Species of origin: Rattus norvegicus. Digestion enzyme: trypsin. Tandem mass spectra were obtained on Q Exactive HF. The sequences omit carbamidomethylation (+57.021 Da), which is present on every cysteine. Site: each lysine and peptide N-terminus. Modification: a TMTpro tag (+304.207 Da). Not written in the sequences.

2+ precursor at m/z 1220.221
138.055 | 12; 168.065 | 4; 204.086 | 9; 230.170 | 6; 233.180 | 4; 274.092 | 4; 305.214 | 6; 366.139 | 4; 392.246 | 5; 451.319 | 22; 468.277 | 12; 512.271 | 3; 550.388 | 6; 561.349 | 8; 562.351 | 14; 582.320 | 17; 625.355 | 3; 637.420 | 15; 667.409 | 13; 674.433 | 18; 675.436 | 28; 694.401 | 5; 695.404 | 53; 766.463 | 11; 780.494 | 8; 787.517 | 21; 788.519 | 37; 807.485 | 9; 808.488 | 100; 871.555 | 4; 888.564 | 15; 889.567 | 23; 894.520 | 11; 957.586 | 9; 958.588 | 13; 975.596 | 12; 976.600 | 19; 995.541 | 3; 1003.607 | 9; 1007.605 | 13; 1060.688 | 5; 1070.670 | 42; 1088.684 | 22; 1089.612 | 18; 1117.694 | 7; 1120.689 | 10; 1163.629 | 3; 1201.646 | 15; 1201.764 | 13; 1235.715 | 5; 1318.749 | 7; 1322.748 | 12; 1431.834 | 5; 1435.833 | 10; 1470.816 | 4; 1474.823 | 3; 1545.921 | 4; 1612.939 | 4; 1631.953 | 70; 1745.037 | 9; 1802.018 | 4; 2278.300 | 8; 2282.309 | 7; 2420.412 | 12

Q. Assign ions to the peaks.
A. 451.319 is y1, 550.388 is y2, 637.420 is y3, 766.463 is y4, 894.520 is y5, 1007.605 is y6, 1120.689 is y7, 1235.715 is y8, 1322.748 is y9, 1435.833 is y10, 1631.953 is y12, 1745.037 is y13, 468.277 is b1, 582.320 is b2, 695.404 is b3, 808.488 is b4, 1117.694 is b7, 1545.921 is b11, 667.409 is a3, 780.494 is a4, 512.271 is internal PVLSD, 625.355 is internal PVLSDI, 305.214 is tag ion

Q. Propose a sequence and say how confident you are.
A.
- YNIIPVLSDILQESVK, probability 99%

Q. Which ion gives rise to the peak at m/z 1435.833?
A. Peak at m/z 1435.833, assigned y10: the last 10 residues (LSDILQESVK), charge 1+.

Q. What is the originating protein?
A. V-type proton ATPase subunit H (Atp6v1h, A0A8I5ZWI2), residues 263 to 278.

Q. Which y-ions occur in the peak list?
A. y1, y2, y3, y4, y5, y6, y7, y8, y9, y10, y12 and y13.

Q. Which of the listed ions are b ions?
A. b1, b2, b3, b4, b7 and b11.